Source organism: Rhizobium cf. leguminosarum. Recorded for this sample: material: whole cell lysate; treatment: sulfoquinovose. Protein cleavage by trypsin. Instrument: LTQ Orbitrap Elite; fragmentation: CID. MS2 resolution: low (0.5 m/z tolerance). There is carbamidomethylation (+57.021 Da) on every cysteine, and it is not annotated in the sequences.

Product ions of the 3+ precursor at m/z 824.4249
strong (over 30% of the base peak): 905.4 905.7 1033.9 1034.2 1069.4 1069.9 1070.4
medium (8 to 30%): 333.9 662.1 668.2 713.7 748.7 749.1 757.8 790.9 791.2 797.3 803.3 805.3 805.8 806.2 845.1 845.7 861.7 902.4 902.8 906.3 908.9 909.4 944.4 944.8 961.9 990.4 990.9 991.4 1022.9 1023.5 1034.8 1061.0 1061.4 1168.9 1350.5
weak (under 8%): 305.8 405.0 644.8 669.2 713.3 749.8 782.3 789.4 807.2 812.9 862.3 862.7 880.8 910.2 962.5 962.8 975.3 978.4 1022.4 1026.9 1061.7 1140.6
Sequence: FWASGISLIAHPVNPNVPAVHMN [firm]
PTMs: none
Calculated mass: 2470.2580 Da
Precursor error: -2.1 ppm
Share of listed intensity explained: 31%
Cleavages seen: 11 of 22
Cleavage: one end was not made by the enzyme
Order not shown by the fragments: F1-W2, S7-L8, P12-N14, P15-V17, P18-N23
Peak assignments:
- y6, 668.2
- y9, 978.4
- y12 2+, 644.8
- y13 2+, 713.3
- y14 2+, 749.1
- y15 2+, 805.8
- y17 2+, 905.7
- y18 2+, 961.9
- y19 2+, 990.4
- y20 2+, 1034.2
- y21 2+, 1069.9
- b3, 405.0
- b17 2+, 902.8
- y6 M+1, 669.2